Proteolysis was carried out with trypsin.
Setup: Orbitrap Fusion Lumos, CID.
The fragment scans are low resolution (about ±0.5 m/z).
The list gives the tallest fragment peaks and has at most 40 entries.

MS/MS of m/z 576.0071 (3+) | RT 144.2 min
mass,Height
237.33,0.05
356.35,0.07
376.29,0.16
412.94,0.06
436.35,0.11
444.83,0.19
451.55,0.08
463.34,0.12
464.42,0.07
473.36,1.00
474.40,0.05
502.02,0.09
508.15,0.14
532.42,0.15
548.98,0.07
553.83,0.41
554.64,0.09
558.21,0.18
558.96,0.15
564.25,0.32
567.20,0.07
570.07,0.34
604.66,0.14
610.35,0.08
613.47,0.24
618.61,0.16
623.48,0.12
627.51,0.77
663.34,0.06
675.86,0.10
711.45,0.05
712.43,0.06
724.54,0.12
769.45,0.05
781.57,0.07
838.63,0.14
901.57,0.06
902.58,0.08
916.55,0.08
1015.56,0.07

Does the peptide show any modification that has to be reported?
Yes, list a TMT 6/10/11-plex tag on the N-terminus and a TMT 6/10/11-plex tag on K13.

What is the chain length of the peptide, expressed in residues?
13 residues.

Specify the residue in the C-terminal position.
Lysine, i.e. K.

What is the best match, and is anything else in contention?
[TMT6plex]-LPNGLGGPNGFPK[TMT6plex] - very high, 99%

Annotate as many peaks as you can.
y2(2+) (237.33), y1 (376.29), y6(2+) (444.83), y2 (473.36), y2+i (474.40), y8(2+) (502.02), b10(2+) (553.83), y9(2+) (558.21), precursor-H2O(3+) (570.07), b11-H2O(2+) (618.61), b11(2+) (627.51), b12(2+) (675.86), b5 (724.54), b6 (781.57), b7 (838.63)

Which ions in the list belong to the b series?
b5, b6, b7, b10, b11 and b12.

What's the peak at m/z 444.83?
m/z: 444.83 | Ion: y6(2+) | Description: the last 6 residues (PNGFPK), charge 2+

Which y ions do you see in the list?
y1, y2, y6, y8 and y9.

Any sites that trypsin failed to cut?
No missed sites.